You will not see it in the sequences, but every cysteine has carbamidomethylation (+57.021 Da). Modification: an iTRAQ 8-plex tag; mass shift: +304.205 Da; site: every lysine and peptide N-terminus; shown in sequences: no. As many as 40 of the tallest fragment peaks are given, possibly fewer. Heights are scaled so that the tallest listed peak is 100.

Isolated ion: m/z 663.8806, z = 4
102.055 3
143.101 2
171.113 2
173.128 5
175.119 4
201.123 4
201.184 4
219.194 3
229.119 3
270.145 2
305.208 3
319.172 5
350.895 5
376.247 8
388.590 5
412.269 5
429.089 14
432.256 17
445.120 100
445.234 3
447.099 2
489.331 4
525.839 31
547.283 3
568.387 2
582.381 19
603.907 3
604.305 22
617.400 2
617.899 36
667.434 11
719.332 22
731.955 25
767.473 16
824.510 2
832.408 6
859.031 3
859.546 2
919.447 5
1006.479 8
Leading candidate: AIEKLAVEALSSLDGDLSGR
Posterior probability: 0.99
Elemental formula: C101[13C]14H198N30[15N]2O38
Monoisotopic mass: 2651.4955 Da
Share of listed intensity explained: 63%
Cleavages seen: 17 of 19
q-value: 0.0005
From protein: Creatine kinase B-type (Ckb, P07335)
Location: 153-172
Measured neutral mass: 2651.493 Da
Order taken from the database: E3-K4, S18-G19
Peaks accounted for:
mz,ion
102.055,imm(E)
171.113,internal AV
173.128,internal LS-28
175.119,y1
201.123,internal LS
229.119,internal VE
305.208,intact tag
319.172,y3
376.247,b1
432.256,y4
489.331,b2
525.839,b4^2
547.283,y5
582.381,b5^2
604.305,y6
617.899,b6^2
667.434,b7^2
719.332,y7
731.955,b8^2
767.473,b9^2
832.408,y8
859.031,b11-17^2
859.546,b11-17^2 iso1
919.447,y9
1006.479,y10

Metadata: Material from Rattus rattus was analysed. Conditions of this sample: material: INS-1E insulinoma cells; strain: INS-1E. Digestion protease: trypsin. Acquisition: HCD on LTQ Orbitrap Velos.